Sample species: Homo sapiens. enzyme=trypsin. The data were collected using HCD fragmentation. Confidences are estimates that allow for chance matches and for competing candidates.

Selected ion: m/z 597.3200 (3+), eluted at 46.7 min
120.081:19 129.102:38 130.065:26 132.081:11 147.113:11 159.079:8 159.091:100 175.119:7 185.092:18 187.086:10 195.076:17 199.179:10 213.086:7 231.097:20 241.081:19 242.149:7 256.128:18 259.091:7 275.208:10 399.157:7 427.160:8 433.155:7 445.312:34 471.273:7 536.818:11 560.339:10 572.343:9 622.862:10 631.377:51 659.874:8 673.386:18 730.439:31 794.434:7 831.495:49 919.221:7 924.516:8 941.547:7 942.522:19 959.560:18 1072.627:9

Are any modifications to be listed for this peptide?
No, none.

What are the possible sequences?
EEWTTAIQTVADGLKK - 0.90

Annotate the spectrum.
y1 = 147.11; y2 = 275.21; y4 = 445.31; y5 = 560.34; y6 = 631.38; y7 = 730.44; y8 = 831.50; y9 = 959.56; y10 = 1072.63; y10^2 = 536.82; y11^2 = 572.34; y12^2 = 622.86; y13^2 = 673.39; b2 = 259.09; y1-H2O = 129.10; y9-H2O = 941.55; y9-NH3 = 942.52; y9-H2O^2 = 471.27; b2-H2O = 241.08; b3-H2O = 427.16; a2 = 231.10; int. IQ = 242.15; imm(W) = 159.09

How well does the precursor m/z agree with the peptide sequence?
+6.9 ppm, based on a calculated m/z of 597.3159.

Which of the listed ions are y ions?
y1, y2, y4, y5, y6, y7, y8, y9, y10, y11, y12 and y13.

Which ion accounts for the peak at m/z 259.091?
The ion observed at m/z 259.091 is b2. It represents the first 2 residues (EE), charge 1+.